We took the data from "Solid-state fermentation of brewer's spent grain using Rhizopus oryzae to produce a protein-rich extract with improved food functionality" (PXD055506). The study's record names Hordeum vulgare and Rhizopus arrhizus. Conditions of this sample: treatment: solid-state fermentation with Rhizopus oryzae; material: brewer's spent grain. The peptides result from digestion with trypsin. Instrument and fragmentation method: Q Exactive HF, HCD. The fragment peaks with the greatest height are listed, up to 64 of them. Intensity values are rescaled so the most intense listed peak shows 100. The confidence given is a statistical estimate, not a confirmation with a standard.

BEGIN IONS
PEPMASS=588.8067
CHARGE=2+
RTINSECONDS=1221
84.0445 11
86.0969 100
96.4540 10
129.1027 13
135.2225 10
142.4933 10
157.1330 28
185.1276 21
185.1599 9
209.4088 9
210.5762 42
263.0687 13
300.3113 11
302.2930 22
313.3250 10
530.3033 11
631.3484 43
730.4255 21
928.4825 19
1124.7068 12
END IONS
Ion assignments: y4 = 530.3033; y5 +T = 631.3484; y6 +V = 730.4255; b2 +LA = 185.1276; y8-CH4SO = 928.4825; a2 = 157.1330; internal DM(+15.99) = 263.0687; imm(Q-NH3) = 84.0445; imm(L/I) = 86.0969
Call: LADM(+15.99)VTQLNR [high, 90%]
Molecular formula: C48H85N15O17S
Mass error: +1.7 ppm
Matched intensity: 63%
Cleavages seen: 4 of 9
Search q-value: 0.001
Precursor neutral mass: 1175.599 Da
Residues the ladder does not order: L1-A2, D3-M4, Q7-R10